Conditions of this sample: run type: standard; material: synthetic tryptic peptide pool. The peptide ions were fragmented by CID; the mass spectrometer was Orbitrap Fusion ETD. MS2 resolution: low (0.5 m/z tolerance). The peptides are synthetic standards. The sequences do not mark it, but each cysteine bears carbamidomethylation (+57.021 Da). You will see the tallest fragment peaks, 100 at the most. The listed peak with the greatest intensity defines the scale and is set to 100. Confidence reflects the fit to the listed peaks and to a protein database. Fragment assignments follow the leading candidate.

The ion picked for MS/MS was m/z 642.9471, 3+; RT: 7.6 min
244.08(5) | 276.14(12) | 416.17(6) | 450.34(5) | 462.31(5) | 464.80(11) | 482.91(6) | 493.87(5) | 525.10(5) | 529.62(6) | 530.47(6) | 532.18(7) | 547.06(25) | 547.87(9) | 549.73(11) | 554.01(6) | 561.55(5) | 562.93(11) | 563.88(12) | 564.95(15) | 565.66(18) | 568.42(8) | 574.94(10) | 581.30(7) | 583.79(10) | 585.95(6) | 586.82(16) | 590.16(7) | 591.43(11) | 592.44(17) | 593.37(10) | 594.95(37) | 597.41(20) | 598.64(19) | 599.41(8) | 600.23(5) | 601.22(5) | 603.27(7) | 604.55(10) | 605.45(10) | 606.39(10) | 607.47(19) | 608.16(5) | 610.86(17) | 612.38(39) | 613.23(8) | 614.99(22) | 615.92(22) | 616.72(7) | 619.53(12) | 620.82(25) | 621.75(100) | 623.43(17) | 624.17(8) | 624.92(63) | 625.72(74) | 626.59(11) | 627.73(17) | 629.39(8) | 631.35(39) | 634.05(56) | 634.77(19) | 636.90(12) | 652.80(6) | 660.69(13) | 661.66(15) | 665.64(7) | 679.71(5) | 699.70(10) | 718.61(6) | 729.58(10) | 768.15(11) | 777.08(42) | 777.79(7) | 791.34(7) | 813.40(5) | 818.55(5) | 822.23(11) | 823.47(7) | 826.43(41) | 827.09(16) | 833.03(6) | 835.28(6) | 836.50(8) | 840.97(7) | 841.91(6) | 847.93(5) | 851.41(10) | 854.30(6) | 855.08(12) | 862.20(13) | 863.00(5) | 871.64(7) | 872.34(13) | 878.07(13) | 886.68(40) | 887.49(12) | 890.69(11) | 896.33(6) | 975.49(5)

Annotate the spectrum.
836.50 = y7, 777.08 = y13(2+), 826.43 = y14(2+), 862.20 = y15(2+), 890.69 = y16(2+), 276.14 = b3, 462.31 = b5, 614.99 = b11(2+), 729.58 = b13(2+), 822.23 = b15(2+), 886.68 = b16(2+)

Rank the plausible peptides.
M[+15.9949]GAVSCRQGQHTQQGEH, very strong, 99%

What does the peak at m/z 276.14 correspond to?
That peak, m/z 276.14, is b3: the first 3 residues (MGA), charge 1+.

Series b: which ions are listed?
b3, b5, b11, b13, b15 and b16.

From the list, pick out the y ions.
y7, y13, y14, y15 and y16.